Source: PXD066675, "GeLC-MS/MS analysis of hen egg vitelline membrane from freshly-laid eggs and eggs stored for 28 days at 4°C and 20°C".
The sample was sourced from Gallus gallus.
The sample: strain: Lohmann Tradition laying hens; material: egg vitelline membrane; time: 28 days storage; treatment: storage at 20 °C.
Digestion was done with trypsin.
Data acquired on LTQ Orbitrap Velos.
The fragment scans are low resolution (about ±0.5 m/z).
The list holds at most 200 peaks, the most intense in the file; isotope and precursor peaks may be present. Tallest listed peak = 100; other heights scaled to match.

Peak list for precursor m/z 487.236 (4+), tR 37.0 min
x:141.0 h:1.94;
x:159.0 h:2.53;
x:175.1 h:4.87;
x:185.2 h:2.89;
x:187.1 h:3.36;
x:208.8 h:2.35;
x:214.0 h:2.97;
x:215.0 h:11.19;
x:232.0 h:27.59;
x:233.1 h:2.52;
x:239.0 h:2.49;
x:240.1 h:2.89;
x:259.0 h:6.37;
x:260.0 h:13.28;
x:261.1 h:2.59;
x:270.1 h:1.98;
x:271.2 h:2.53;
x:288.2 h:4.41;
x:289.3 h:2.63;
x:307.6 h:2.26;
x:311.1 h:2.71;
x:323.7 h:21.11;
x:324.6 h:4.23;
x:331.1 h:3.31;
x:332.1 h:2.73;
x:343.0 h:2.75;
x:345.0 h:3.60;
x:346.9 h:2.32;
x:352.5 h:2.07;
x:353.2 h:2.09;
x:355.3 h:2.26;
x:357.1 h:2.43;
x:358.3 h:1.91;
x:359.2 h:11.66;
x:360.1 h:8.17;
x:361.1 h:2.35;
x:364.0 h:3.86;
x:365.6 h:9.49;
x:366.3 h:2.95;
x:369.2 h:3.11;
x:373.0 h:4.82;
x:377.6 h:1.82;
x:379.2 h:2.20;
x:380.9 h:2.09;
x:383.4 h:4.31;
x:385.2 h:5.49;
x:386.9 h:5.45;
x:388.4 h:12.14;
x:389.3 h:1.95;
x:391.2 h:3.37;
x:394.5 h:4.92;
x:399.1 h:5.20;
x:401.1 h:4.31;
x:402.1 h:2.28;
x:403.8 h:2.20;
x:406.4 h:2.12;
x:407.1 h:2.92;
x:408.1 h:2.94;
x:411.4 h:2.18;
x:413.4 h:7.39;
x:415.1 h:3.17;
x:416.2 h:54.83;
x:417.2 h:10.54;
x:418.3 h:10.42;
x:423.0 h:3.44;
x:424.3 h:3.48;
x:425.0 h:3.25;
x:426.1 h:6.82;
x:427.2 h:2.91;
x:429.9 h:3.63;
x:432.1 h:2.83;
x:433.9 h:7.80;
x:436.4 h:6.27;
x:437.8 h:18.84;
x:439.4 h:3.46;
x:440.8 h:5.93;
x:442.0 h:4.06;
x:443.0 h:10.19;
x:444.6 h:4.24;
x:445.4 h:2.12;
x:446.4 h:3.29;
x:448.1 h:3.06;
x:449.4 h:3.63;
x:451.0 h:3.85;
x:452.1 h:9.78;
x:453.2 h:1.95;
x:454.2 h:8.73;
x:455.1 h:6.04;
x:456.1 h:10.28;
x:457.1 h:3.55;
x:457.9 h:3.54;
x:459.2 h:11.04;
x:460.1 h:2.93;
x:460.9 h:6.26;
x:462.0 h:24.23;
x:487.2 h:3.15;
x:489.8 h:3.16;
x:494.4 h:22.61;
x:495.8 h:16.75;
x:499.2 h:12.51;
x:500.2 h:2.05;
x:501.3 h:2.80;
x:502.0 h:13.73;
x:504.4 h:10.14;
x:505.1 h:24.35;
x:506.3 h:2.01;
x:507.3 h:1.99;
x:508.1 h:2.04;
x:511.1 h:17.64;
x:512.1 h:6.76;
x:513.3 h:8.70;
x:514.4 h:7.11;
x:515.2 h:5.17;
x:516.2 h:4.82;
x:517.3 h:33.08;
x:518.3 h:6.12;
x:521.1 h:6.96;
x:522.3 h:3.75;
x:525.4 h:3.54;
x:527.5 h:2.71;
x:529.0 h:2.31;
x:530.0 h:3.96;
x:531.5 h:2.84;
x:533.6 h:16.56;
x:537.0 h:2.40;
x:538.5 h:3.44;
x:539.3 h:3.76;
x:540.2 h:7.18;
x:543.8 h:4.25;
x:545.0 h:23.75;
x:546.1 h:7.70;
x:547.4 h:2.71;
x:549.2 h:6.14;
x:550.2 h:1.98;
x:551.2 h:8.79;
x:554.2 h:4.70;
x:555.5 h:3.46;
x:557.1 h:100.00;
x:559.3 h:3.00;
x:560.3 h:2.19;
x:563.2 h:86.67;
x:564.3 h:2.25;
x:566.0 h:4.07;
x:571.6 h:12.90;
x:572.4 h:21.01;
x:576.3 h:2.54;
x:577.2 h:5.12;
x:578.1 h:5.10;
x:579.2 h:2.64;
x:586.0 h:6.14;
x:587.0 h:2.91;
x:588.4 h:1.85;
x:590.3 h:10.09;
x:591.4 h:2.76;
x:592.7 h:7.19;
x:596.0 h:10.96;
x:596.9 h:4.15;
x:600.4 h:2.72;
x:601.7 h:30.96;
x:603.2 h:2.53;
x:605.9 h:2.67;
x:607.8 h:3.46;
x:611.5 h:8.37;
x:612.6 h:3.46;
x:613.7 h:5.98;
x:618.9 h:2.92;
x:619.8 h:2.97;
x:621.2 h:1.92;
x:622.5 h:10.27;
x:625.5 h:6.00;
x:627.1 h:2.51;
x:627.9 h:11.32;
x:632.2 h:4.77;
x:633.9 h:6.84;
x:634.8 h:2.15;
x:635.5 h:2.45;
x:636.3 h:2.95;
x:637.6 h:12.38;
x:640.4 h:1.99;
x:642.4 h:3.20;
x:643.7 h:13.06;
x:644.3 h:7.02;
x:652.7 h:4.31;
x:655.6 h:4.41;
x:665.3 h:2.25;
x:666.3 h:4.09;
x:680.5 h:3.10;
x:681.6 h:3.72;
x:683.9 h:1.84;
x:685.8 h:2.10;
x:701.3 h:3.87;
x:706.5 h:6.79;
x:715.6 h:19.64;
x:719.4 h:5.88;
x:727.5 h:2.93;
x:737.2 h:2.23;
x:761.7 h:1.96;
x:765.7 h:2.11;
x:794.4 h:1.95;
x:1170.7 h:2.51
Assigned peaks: 175.1 = y1 +R, 288.2 = y2 +L, 359.2 = y3 +A, 416.2 = y4 +G, 517.3 = y5 +T, 443.0 = y8²⁺ +FGY, 563.2 = y15³⁺, 260.0 = b2 +C[Carbamidomethyl]V, 331.1 = b3 +A, 505.1 = b5 +SS, 715.6 = b12²⁺, 511.1 = b13³⁺ +T, 499.2 = y5-H2O, 232.0 = a2, 417.2 = y4 iso1, 506.3 = b5 iso1, 518.3 = y5 iso1
Match: C[Carbamidomethyl]VASSHEKYFGYTGALR
Estimated probability: 99%
Calculated monoisotopic mass: 1944.9152 Da
Intensity explained: 24%
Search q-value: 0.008